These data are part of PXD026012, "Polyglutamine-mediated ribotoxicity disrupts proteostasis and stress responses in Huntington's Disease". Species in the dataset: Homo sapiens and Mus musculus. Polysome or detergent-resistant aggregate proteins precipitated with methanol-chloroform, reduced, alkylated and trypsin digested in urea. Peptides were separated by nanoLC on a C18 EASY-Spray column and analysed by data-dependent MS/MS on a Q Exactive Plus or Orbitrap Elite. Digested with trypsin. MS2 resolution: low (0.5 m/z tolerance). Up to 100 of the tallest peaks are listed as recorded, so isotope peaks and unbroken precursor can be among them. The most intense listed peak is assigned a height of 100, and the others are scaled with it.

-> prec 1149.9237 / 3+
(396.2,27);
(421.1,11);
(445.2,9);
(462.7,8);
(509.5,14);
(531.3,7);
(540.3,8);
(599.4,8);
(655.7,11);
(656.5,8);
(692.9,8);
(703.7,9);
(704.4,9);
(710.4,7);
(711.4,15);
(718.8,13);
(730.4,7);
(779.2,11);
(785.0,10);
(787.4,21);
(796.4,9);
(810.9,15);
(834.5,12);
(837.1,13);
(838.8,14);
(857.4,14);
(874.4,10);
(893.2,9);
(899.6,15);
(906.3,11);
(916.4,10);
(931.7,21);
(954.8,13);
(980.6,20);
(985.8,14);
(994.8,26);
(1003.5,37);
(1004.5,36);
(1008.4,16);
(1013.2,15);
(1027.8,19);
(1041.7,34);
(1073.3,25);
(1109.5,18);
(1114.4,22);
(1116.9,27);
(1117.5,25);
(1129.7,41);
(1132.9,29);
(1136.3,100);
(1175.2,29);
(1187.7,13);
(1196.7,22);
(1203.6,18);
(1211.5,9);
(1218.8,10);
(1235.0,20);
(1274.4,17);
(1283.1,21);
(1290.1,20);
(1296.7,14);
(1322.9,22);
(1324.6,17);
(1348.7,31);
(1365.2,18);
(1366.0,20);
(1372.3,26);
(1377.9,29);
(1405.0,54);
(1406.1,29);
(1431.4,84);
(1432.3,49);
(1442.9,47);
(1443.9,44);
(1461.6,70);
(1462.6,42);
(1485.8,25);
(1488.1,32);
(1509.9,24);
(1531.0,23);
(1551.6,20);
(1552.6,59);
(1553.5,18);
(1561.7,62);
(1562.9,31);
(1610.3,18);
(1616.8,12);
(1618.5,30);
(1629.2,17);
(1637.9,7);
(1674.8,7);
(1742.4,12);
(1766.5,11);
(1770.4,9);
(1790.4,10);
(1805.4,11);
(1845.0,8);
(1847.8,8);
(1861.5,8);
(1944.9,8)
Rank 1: [Carbamyl]-GIISILDEEC[Carbamidomethyl]LRPGEATDLTFLEKLEDTVK - likely, 70%
Identified fragments:
ion	m/z
b4-H2O	396.2
y4-NH3	445.2
y6	704.4
y18++	1003.5
b20++	1114.4
y29+++	1116.9
b21++	1187.7
y10-H2O	1203.6
y22++	1283.1
y11	1322.9
y24++	1405.0
b12	1442.9
b12 13C	1443.9
y25++	1461.6
b27++	1551.6
y27++	1561.7
y29++	1674.8